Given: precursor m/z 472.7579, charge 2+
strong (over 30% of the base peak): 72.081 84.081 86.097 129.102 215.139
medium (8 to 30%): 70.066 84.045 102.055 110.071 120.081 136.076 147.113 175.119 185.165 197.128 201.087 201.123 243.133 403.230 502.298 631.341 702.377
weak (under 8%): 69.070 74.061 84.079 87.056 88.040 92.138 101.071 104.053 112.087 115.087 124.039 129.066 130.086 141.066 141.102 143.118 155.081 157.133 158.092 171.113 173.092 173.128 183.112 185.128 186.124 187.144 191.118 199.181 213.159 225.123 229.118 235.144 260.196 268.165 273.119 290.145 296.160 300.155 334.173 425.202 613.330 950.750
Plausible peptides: {"ELAEVLDR": "99%"}
PTMs: none | Theoretical neutral mass: 943.4975 Da | Intensity explained: 62% | Backbone bonds with an ion: 6 of 7 | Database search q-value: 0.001
Identified fragments:
72.081 imm(V)
84.045 imm(E-18)
86.097 imm(L/I)
88.040 imm(D)
102.055 a1
112.087 imm(R-17)
157.133 internal-LA-28
158.092 y1-17
173.092 internal-AE-28
175.119 y1
185.128 internal-LA
185.165 internal-VL-28
201.087 internal-AE
201.123 internal-EV-28
213.159 internal-VL
215.139 a2
225.123 b2-18
229.118 internal-EV
243.133 b2
273.119 y2-17
290.145 y2
296.160 b3-18
300.155 internal-AEV
403.230 y3
425.202 b4-18
502.298 y4
613.330 y5-18
631.341 y5
702.377 y6

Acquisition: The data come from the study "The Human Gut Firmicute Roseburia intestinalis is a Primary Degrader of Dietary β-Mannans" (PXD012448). Sample species: Roseburia intestinalis L1-82. Recorded for this sample: strain: L1-82; genome: PRJNA30005; medium: YCFA with 0.5% glucose; time: mid-exponential phase. Digest: trypsin. For these measurements the instrument was Q Exactive and fragmentation was done by HCD.